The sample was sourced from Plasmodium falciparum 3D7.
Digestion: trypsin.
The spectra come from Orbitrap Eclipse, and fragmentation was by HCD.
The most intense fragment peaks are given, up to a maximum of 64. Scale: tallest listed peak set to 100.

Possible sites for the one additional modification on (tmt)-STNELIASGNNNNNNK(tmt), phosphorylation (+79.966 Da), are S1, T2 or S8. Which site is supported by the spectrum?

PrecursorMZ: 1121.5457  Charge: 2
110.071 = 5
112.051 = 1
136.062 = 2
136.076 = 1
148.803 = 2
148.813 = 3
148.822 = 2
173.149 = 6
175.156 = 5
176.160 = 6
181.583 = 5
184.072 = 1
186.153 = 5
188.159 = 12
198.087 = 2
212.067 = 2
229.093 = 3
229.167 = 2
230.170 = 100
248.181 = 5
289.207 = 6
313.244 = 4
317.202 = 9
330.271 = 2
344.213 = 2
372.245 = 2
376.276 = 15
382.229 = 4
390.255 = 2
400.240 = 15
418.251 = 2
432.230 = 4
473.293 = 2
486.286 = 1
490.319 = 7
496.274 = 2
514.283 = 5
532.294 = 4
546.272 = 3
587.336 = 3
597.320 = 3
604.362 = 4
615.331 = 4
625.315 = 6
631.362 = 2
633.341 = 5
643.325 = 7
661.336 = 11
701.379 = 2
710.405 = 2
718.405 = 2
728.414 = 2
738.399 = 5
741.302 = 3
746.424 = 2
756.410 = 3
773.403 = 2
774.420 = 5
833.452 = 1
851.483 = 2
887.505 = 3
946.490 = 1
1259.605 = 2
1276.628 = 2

Assigned site S8: (tmt)-STNELIAS(ph)GNNNNNNK(tmt). Agreement with b(3) at 532.294, b(4) at 661.336 and b(5) at 774.420 is found for S8 but not for T2. Compatible with b(1) at 317.202, b(4) at 661.336 and b(5) at 774.420: S8. Not compatible: S1.

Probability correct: 0.99
Identified fragments:
y(1) 376.276
y(2) 490.319
y(3) 604.362
y(4) 718.405
y(6) 946.490
b(1) 317.202
b(2) 418.251
b(3) 532.294
b(4) 661.336
b(5) 774.420
b(6) 887.505
y(2)-NH3 473.293
y(3)-NH3 587.336
y(4)-NH3 701.379
b(2)-H2O 400.240
b(3)-H2O 514.283
b(4)-H2O 643.325
b(5)-H2O 756.410
a(1) 289.207
a(2) 390.255
a(4) 633.341
a(5) 746.424
tag ion 230.170